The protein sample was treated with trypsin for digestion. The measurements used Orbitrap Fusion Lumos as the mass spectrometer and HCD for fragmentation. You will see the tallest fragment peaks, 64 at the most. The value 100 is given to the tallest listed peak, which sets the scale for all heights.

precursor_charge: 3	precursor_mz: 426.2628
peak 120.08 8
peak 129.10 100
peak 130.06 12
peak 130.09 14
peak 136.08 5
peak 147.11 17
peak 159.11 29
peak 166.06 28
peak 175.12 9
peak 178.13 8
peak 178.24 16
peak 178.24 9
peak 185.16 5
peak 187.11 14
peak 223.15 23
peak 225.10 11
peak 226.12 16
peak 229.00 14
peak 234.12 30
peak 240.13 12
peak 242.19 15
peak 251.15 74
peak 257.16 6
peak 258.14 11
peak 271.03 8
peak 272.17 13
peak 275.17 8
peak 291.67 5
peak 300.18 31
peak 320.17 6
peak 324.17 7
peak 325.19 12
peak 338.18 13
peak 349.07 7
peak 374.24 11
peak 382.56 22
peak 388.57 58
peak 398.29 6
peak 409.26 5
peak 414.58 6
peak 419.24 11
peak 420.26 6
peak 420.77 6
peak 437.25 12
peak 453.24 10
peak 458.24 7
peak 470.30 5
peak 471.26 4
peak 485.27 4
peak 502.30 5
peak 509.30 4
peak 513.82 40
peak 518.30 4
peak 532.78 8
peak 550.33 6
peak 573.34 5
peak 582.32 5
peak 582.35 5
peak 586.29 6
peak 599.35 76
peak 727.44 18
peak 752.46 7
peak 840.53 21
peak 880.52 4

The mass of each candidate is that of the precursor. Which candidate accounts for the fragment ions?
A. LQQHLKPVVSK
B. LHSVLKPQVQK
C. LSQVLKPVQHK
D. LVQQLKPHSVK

B, i.e. LHSVLKPQVQK. Compare the matched b and y ions: 2 for A, 16 for B, 2 for C and 2 for D.

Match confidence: secure
Labelled peaks: y1-H2O = 129.10, y1-NH3 = 130.09, y1 = 147.11, int(SV-CO) = 159.11, int(SV) = 187.11, a2 = 223.15, int(HS) = 225.10, int(PQ) = 226.12, int(LK) = 242.19, b2 = 251.15, y2-H2O = 257.16, y2-NH3 = 258.14, y2 = 275.17, y5-NH3++ = 291.67, y5++ = 300.18, b3-H2O = 320.17, int(HSV) = 324.17, int(PQV) = 325.19, b3 = 338.18, y3 = 374.24, y10+++ = 388.57, a4 = 409.26, b4-H2O = 419.24, parent-H2O+++ = 420.26, y7++ = 420.77, b4 = 437.25, int(PQVQ) = 453.24, y8++ = 470.30, y4-NH3 = 485.27, y4 = 502.30, y9++ = 513.82, b5 = 550.33, y10-H2O++ = 573.34, y5-NH3 = 582.32, y10++ = 582.35, y5 = 599.35, y6 = 727.44, y7 = 840.53